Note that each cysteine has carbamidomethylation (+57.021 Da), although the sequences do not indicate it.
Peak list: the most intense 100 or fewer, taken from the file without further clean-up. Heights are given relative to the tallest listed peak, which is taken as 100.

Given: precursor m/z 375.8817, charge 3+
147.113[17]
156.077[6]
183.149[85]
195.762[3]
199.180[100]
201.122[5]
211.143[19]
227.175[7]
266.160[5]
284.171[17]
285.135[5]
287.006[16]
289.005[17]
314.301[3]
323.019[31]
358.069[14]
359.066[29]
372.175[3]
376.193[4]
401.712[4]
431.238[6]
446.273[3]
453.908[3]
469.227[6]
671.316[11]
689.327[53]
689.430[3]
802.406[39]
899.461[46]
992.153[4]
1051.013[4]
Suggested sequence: LLPLEEFHK
Probability correct: 99%
Not ruled out: -
Modifications: none
Theoretical neutral mass: 1124.6230 Da
Neutral mass: 1124.623 Da
Stretches of unproven order: none
Peaks accounted for: 147.11 = y1; 284.17 = y2; 431.24 = y3; 689.33 = y5; 802.41 = y6; 401.71 = y6++; 899.46 = y7; 227.18 = b2; 266.16 = y2-H2O; 671.32 = y5-H2O; 199.18 = a2; 183.15 = int LP-CO; 211.14 = int LP; 285.14 = int FH; 372.18 = int LEE; 469.23 = int PLEE

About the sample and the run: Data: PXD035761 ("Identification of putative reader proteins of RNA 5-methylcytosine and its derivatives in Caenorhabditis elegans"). The specimen is from Caenorhabditis elegans. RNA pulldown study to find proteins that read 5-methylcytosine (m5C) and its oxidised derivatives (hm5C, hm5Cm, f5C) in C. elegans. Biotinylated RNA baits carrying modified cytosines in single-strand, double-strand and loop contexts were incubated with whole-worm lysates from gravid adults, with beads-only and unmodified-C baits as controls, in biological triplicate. Sample details: material: whole worm lysate, RNA bait pulldown; time: gravid adult; medium: NGM plates with E. coli HB101. Enzymatic digestion was performed using trypsin. Measurements were performed with Q Exactive as the instrument. The software merged each recognised isotope cluster into one peak at charge 1.